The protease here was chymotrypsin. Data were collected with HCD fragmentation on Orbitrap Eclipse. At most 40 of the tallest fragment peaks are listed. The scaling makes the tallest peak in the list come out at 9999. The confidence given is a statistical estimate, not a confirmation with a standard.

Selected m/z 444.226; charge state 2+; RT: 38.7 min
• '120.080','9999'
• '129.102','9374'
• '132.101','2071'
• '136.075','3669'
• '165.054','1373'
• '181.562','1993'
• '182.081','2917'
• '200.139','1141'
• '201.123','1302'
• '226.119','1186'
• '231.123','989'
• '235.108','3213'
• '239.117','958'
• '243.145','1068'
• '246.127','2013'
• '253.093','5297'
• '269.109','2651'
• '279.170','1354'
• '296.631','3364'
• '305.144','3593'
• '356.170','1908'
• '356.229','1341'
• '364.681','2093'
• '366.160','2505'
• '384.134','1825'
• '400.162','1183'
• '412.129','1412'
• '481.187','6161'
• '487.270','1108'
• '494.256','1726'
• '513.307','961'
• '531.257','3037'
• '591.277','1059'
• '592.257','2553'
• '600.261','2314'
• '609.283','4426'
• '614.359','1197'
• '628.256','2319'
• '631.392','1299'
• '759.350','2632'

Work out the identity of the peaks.
132.101: y1 +L; 279.170: y2 +F; 531.257: y4 +HD; 759.350: y6 +PM; 494.256: b4; 609.283: b5 +D; 305.144: b5^2; 239.117: b4-NH3^2; 592.257: b5-NH3; 296.631: b5-NH3^2; 366.160: int(PMH); 384.134: int(MHD); 400.162: int(HDF); 481.187: int(PMHD); 628.256: int(PMHDF); 120.080: Imm-F

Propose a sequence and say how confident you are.
- KPMHDFL | secure

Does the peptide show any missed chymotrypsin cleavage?
The number of missed sites is 1: after F6.